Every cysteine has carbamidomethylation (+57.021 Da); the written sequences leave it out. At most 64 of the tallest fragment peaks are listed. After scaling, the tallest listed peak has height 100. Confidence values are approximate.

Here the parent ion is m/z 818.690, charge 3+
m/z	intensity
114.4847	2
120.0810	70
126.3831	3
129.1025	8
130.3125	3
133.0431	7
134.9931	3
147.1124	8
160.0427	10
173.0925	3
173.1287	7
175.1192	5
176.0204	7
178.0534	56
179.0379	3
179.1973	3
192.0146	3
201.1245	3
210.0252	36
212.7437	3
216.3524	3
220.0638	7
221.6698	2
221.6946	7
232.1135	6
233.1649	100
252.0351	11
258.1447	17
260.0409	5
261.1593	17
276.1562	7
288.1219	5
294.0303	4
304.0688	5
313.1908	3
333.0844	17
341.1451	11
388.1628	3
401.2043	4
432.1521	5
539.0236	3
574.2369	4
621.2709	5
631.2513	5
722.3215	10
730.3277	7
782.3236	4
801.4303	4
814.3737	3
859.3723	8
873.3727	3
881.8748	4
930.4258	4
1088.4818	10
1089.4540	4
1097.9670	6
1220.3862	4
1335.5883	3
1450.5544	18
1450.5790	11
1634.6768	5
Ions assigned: y1 +K (147.1124), y2 +E (276.1562), y5 +TDE (621.2709), y6 +T (722.3215), y7 +H (859.3723), y8 +A (930.4258), y10 +GT (1088.4818), y13 +SCD (1450.5790), y14(2+) +L (782.3236), y15 +A (1634.6768), y16(2+) +Q (881.8748), b2 +FI (261.1593), y1-H2O (129.1025), y2-H2O (258.1447), y16-NH3(2+) (873.3727), a2 (233.1649), int TA (173.0925), int LS-CO (173.1287), int LS (201.1245), int GDC (333.0844), int CVQ (388.1628), int GDCV (432.1521), imm F (120.0810), imm C(cam) (133.0431)
Top hit: FIGDCVQALSCDGTAHTTDEEK
Estimated confidence: 0.99
Other possibilities: -
Chemical formula: C100H156N28O40S2
Calculated mass: 2453.0475 Da
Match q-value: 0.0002
Precursor neutral mass: 2453.048 Da
Residues the ladder does not order: F1-I2, G3-V6, S10-D12, G13-T14, T18-E20

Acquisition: The protein sample was treated with trypsin for digestion. Acquisition was done on Orbitrap Fusion. Fragments with a clear isotope pattern were recalculated as singly charged ions.